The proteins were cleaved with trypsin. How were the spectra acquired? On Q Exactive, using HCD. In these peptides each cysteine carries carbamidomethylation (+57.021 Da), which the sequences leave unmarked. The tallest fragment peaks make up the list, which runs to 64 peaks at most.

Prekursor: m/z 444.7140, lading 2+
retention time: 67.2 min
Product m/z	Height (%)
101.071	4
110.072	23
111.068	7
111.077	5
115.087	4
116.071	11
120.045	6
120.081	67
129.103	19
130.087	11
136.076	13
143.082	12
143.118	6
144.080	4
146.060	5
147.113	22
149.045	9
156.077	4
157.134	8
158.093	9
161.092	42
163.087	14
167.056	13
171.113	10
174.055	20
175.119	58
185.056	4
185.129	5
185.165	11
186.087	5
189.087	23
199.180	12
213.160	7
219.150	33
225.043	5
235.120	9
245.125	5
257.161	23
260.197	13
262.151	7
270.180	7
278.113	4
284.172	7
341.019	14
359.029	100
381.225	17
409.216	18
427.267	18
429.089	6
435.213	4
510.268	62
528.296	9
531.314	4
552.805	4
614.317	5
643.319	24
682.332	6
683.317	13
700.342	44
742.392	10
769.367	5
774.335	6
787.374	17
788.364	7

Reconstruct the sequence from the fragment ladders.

Precursor m/z 444.7140 at 2+ works out to 887.413 Da neutral mass.

The y-ion series, read from the C-terminus, with a start of 19.018 (water plus a proton):
y1 175.119: +156.101 = R
y2 262.151: +87.032 = S
y3 409.216: +147.065 = F
y4 510.268: +101.052 = T
y5 700.342: +190.074 = W(+3.99)
y6 787.374: +87.032 = S
Subtracting the last y ion from MH+: 101.05 = T

The peptide in the match is TSW(+3.99)TFSR, at 887.414 Da by calculation.

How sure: probable
Fragment matches: immonium F 120.081 | y(1)-NH3 158.093 | a(2) 161.092 | y(1) 175.119 | b(2) 189.087 | y(2)-NH3 245.125 | y(2) 262.151 | y(3) 409.216 | y(4) 510.268 | y(5)-H2O 682.332 | y(5)-NH3 683.317 | y(5) 700.342 | y(6)-H2O 769.367 | y(6) 787.374